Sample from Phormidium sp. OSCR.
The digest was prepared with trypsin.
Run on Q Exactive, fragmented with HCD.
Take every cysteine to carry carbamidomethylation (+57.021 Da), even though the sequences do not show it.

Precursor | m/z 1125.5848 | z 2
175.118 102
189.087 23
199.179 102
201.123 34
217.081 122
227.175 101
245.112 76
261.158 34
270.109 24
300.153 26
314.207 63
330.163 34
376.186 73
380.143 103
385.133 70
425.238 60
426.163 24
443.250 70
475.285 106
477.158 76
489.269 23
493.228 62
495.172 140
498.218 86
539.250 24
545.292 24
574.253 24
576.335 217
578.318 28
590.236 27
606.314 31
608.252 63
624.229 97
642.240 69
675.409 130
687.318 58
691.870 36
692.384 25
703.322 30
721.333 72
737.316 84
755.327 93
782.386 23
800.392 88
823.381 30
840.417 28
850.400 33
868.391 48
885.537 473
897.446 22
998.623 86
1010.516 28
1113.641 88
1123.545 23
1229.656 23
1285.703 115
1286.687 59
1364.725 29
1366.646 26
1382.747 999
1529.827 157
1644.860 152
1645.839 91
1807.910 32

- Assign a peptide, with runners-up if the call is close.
  LLSEYDFPGDDIPIVTGSALK
ID confidence: 99%

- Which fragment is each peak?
  189.09 internal SE-CO | 199.18 a2 | 201.12 internal LS | 217.08 internal SE | 227.18 b2 | 270.11 internal PGD | 314.21 b3 | 330.16 internal LSE | 380.14 internal SEY | 385.13 internal PGDD | 425.24 b4-H2O | 426.16 internal YDF | 443.25 b4 | 475.29 y5 | 493.23 internal LSEY | 495.17 internal SEYD | 498.22 internal PGDDI | 576.34 y6 | 578.32 a5 | 606.31 b5 | 675.41 y7 | 691.87 y14²⁺ | 703.32 b6-H2O | 721.33 b6 | 850.40 b7-H2O | 885.54 y9 | 998.62 y10 | 1113.64 y11 | 1285.70 y13 | 1364.73 y14-H2O | 1382.75 y14 | 1529.83 y15 | 1644.86 y16 | 1807.91 y17

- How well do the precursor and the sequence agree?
  The expected m/z is 1125.5806, making the error +3.7 ppm.

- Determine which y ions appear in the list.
  y5, y6, y7, y9, y10, y11, y13, y14, y15, y16 and y17.

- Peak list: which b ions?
  b2, b3, b4, b5 and b6.